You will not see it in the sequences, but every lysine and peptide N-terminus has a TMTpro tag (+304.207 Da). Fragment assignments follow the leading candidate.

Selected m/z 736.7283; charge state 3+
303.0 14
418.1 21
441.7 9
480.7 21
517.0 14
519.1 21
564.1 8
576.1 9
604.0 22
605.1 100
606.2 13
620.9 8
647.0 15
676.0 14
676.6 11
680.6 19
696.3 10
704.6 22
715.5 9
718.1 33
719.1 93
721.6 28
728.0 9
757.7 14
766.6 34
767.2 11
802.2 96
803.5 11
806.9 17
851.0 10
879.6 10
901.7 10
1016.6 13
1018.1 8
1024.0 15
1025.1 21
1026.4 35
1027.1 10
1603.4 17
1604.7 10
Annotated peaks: {"y(3) +PGK": 605.1, "y(3)++": 303.0, "y(4) +A": 676.0, "y(15)++": 901.7, "b(6)++": 480.7, "b(10)++": 680.6, "b(12)++ +TA": 766.6, "b(13) +A": 1603.4, "b(13)++": 802.2, "b(14)++ +P": 851.0, "b(15)++ +G": 879.6, "b(12)-H2O++": 757.7, "y(3) iso1": 606.2}
Sequence: TPGREDAAEETAAPGK
How sure: 0.90
Molecular formula: C81[13C]14H156N22[15N]4O33
Calculated monoisotopic mass: 2207.1679 Da
Precursor mass error: -2.2 ppm
Intensity explained: 43%
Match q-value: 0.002
Observed mass: 2207.163 Da
Order not shown by the fragments: P2-D6, A7-E10, T11-A12

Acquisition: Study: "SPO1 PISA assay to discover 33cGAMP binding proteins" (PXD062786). Biological source: Bacillus phage SPO1. Experimental condition: material: phage-infected cell lysate; extract: soluble protein after heat treatment (PISA); multiplexed conditions: buffer control, 3′3′-cGAMP 200 µM, 3′3′-cGG 200 µM; heat gradient 48–58 °C. The protein sample was treated with trypsin for digestion. Acquisition details: instrument Orbitrap Eclipse, fragmentation CID. Fragment tolerance: 0.5 m/z.